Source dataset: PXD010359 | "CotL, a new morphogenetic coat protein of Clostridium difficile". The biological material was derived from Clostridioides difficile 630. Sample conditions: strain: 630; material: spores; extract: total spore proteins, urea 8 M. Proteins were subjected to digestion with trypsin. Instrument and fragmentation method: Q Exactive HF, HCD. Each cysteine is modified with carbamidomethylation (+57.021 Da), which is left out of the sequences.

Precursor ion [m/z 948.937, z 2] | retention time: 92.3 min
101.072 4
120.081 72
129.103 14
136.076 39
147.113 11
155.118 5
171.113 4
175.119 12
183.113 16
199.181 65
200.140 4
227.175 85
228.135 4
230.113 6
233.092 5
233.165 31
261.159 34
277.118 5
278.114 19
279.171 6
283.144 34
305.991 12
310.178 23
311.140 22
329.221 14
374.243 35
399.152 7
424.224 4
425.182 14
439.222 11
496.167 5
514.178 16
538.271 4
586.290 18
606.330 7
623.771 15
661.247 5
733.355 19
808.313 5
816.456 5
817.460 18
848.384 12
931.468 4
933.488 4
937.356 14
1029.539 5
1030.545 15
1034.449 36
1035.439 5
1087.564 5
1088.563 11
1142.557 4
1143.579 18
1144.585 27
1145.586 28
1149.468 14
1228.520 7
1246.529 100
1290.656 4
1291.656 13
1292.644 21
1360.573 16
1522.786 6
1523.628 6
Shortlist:
- ILFYNPDGEDFFEYK 99%
Theoretical neutral mass: 1895.8618 Da
Cleavages seen: 12 of 14
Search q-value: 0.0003
Taxon: Clostridioides difficile
Fragment assignments: [(147.113, "y1"), (310.178, "y2"), (439.222, "y3"), (586.290, "y4"), (733.355, "y5"), (848.384, "y6"), (1034.449, "y8"), (1149.468, "y9"), (1246.529, "y10"), (623.771, "y10^2"), (1360.573, "y11"), (1523.628, "y12"), (227.175, "b2"), (374.243, "b3"), (129.103, "y1-H2O"), (1228.520, "y10-H2O"), (199.181, "a2"), (233.165, "internal-LF-CO"), (261.159, "internal-LF"), (277.118, "internal-FE"), (278.114, "internal-YN"), (283.144, "internal-FY-CO"), (311.140, "internal-FY"), (399.152, "internal-PDGE"), (424.224, "internal-LFY"), (425.182, "internal-FYN"), (514.178, "internal-PDGED"), (538.271, "internal-LFYN"), (661.247, "internal-PDGEDF"), (120.081, "Imm-F"), (136.076, "Imm-Y")]